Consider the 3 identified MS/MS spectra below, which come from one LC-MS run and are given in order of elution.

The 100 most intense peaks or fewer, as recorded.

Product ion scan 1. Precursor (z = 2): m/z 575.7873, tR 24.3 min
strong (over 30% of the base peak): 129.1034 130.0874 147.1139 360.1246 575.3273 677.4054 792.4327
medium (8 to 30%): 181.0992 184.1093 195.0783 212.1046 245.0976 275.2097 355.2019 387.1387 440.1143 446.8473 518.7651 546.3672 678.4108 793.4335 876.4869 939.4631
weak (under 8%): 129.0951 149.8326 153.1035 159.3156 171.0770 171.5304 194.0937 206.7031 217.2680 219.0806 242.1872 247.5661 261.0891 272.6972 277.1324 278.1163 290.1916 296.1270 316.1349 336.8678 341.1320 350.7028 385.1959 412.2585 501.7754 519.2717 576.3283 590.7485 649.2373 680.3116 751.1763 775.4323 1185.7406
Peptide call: NPM(ox)DMGTIKK
Confidence: very strong, 99%
Alternative assignments: none
Chemical formula: C47H83N13O16S2; Organism: Homo sapiens; Observed mass: 1149.560 Da
Explained peaks: 129.1034 y1-H2O, 130.0874 y1-NH3, 147.1139 y1, 184.1093 a2, 194.0937 b2-H2O, 195.0783 b2-NH3, 212.1046 b2, 242.1872 IK internal, 245.0976 PM(ox) internal, 275.2097 y2, 341.1320 b3-H2O, 360.1246 PM(ox)D internal, 518.7651 y9(2+), 519.2717 y9(2+) M+1, 546.3672 y5, 649.2373 PM(ox)DMGT internal, 677.4054 y6, 678.4108 y6 M+1, 792.4327 y7, 793.4335 y7 M+1, 939.4631 y8

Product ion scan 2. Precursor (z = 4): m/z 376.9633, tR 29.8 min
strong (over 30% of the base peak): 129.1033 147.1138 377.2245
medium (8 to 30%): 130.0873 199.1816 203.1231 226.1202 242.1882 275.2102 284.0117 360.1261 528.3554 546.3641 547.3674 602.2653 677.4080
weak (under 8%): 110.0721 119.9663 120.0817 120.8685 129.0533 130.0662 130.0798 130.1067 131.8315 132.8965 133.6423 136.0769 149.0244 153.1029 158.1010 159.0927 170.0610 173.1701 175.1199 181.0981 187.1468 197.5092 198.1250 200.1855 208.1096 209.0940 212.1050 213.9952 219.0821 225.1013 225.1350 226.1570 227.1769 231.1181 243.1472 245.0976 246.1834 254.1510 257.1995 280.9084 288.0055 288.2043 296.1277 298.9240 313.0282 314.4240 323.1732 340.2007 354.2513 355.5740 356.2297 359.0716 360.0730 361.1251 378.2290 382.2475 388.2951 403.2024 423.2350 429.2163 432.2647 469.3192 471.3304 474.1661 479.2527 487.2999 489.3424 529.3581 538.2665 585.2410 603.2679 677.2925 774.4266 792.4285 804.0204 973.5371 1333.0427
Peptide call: IIKNPM(ox)DMGTIKK
Confidence: very strong, 99%
Alternative assignments: none
Chemical formula: C65H117N17O19S2; Organism: Homo sapiens; Observed mass: 1503.824 Da
Explained peaks: 129.1033 y1-H2O, 130.0873 y1-NH3, 147.1138 y1, 199.1816 a2, 200.1855 a2 M+1, 226.1570 b4-H2O(2+), 227.1769 b2, 257.1995 y2-H2O, 275.2102 y2, 340.2007 KNP internal, 356.2297 IKN internal, 360.1261 PM(ox)D internal, 388.2951 y3, 403.2024 MGTI internal, 469.3192 b4, 471.3304 y4-H2O, 474.1661 NPM(ox)D internal, 489.3424 y4, 528.3554 y5-H2O, 529.3581 y5-H2O M+1, 546.3641 y5, 547.3674 y5 M+1, 677.4080 y6, 774.4266 y7-H2O, 792.4285 y7

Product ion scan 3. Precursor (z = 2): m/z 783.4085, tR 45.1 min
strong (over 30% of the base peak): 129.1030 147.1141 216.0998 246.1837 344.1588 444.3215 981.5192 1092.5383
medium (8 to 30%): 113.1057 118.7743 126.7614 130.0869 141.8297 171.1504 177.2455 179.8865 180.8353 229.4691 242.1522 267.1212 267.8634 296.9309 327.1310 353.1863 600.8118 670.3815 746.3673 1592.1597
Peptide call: TNQLQYMQN(deam)VVVK
Confidence: very strong, 98%
Alternative assignments: none
Chemical formula: C68H112N18O22S; Organism: Homo sapiens; Observed mass: 1564.802 Da
Explained peaks: 129.1030 y1-H2O, 130.0869 y1-NH3, 147.1141 y1, 216.0998 b2, 242.1522 QL internal, 246.1837 y2, 327.1310 b3-NH3, 344.1588 b3, 444.3215 y4, 670.3815 y6-NH3, 981.5192 y8

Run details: Sample organism: Homo sapiens. Cleaved with trypsin. Frag. method: HCD.